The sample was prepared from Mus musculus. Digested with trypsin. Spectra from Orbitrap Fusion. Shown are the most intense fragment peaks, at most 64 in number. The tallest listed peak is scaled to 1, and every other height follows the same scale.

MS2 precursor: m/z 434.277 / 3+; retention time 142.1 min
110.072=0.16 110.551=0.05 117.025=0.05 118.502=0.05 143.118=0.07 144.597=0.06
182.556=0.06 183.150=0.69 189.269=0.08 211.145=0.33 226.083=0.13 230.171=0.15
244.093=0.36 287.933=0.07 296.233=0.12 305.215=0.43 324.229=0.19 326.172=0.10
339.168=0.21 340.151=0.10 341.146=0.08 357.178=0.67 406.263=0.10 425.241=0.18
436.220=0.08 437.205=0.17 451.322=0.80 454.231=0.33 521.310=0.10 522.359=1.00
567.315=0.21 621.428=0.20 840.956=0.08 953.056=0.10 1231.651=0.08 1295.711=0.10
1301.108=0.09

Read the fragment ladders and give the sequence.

Charge 3+ and m/z 434.277 put the neutral mass of the precursor at 1299.809 Da.

y series, C-terminal end first, starting from the mass of water plus a proton (19.018):
y1 451.322: +432.304 = K(+304.21)
y2 522.359: +71.037 = A
y3 621.428: +99.069 = V
From the last y ion up to MH+: 679.39 = a gap (residues unknown)

b series, read from the N-terminus, starting from a proton (1.007):
b2 244.093: +243.086 = tentatively D + Q, or E + N, or G + W, order unknown
b3 357.178: +113.085 = L/I
b4 454.231: +97.053 = P
b5 567.315: +113.084 = L/I

Across the two ladders, b 567.315 to the complement of y 621.428: 113.08 = L/I

Result: (243.086 Da)LPLLVAK(+304.21), incomplete where a mass is shown. Mass does not tell L from I, so L stands for either.

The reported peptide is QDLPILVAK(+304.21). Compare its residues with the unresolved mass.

243.086 Da is QD, whose residues add up to 243.086.
The whole peptide comes to 1299.809 Da, against 1299.809 measured.

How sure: 0.99
Assignments: 522.359 (y2), 451.322 (y1), 183.150 (internal LP-CO), 357.178 (b3), 305.215 (intact tag), 244.093 (b2), 454.231 (b4), 211.145 (internal LP), 339.168 (b3-H2O), 567.315 (b5), 621.428 (y3), 324.229 (internal LPI), 437.205 (b4-NH3), 226.083 (b2-H2O), 326.172 (internal DLP), 340.151 (b3-NH3), 436.220 (b4-H2O)